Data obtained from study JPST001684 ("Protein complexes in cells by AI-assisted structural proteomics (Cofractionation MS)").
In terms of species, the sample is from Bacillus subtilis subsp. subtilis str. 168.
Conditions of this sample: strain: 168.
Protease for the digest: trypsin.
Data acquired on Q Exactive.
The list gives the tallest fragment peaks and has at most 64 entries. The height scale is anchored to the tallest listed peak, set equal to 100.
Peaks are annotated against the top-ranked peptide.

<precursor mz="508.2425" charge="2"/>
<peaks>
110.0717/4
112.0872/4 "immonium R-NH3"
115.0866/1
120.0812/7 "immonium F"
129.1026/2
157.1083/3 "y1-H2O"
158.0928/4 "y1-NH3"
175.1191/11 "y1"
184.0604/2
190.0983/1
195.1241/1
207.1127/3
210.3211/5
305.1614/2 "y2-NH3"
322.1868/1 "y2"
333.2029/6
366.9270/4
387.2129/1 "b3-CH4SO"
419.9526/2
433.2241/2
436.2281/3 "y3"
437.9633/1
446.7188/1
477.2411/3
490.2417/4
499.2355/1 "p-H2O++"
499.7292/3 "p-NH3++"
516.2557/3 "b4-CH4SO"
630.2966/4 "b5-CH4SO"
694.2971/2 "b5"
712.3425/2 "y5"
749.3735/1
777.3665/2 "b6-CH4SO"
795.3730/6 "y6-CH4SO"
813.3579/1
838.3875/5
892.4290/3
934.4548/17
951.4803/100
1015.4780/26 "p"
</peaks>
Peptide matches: {"RM(ox)FENFR": "good"}
PTMs: oxidation on M2
Calculated monoisotopic mass: 1014.4705 Da
Error: -0.1 ppm
Backbone bonds with an ion: 4 of 6
Protein: UPF0342 protein YheA (yheA, O07542)
Organism: Bacillus subtilis
Observed mass: 1014.470 Da
Order not fixed by the main ion series: R1-M2, F3-E4